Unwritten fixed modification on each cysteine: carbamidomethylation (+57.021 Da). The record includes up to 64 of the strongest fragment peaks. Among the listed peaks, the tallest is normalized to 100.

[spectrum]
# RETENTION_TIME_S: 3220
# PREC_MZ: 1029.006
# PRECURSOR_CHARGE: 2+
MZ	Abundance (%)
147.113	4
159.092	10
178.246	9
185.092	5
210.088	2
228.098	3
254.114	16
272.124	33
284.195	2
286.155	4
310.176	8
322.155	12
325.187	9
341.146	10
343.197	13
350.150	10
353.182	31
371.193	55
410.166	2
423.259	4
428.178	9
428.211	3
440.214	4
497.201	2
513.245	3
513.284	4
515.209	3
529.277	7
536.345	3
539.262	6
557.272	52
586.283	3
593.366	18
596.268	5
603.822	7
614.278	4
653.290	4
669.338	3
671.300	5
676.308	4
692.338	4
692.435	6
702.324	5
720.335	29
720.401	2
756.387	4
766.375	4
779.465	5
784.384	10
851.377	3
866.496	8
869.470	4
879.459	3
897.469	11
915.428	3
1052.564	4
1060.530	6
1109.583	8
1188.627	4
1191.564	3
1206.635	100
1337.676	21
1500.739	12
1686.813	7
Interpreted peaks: [(147.113, "y1+"), (310.176, "y2+"), (423.259, "y3+"), (536.345, "y4+"), (593.366, "y5+"), (692.435, "y6+"), (779.465, "y7+"), (866.496, "y8+"), (1052.564, "y10+"), (1109.583, "y11+"), (1206.635, "y12+"), (603.822, "y12++"), (1337.676, "y13+"), (669.338, "y13++"), (1500.739, "y14+"), (1686.813, "y15+"), (185.092, "b2+"), (272.124, "b3+"), (371.193, "b4+"), (557.272, "b5+"), (720.335, "b6+"), (851.377, "b7+"), (1188.627, "y12-H2O+"), (254.114, "b3-H2O+"), (353.182, "b4-H2O+"), (539.262, "b5-H2O+"), (702.324, "b6-H2O+"), (343.197, "a4+"), (529.277, "a5+"), (692.338, "a6+"), (284.195, "GLL internal"), (286.155, "VW internal"), (322.155, "WY-CO internal"), (341.146, "PGGE internal"), (350.150, "WY internal"), (428.178, "PGGES internal"), (515.209, "PGGESS internal"), (159.092, "imm(W)")]
Suggested sequence: [Delta:H(2)C(2)]-TGSVWYMPGGESSVGLLYK - strong, 85% / none of these - very weak, 15%
Modified residues: an acetaldehyde adduct on the N-terminus
Monoisotopic mass: 2055.9976 Da
Share of listed intensity explained: 82%
Bond coverage: 16 of 18
Neutral mass: 2055.997 Da
Order not fixed by the main ion series: T1-G2, G10-E11

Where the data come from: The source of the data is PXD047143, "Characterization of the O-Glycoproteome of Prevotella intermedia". The sample originates from Prevotella intermedia ATCC 25611 = DSM 20706. The digest was prepared with trypsin. Data were collected on Orbitrap Fusion Lumos.